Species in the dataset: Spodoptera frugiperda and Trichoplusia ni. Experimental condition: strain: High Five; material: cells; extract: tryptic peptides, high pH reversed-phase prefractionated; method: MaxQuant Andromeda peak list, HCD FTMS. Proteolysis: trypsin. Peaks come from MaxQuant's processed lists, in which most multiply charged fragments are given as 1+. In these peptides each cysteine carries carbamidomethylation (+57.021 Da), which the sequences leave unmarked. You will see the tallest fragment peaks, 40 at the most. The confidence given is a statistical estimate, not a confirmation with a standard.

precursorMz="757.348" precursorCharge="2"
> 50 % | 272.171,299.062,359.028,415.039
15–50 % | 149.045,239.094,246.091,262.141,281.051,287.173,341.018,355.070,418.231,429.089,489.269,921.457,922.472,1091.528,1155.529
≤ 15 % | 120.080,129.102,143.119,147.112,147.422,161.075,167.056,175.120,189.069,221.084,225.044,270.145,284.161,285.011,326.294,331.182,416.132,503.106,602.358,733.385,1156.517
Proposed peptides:
1. GMGLSM(+15.99)GMMLAGVDK - 0.99
Modifications: oxidation on M6 | Formula: C61H108N16O20S4 | Calculated monoisotopic mass: 1512.6809 Da | Bond coverage: 10 of 14 | Stretches of unproven order: G1-M2, S5-M6, G7-M8, G12-V13
Annotated peaks:
- 129.102: y(1)-H2O
- 147.112: y(1)
- 161.075: a(2)
- 189.069: b(2)
- 246.091: b(3)
- 262.141: y(2)
- 418.231: y(4)
- 489.269: y(5)
- 602.358: y(6)
- 733.385: y(7)
- 921.457: y(9)
- 1091.528: y(11)-CH4SO
- 1155.529: y(11)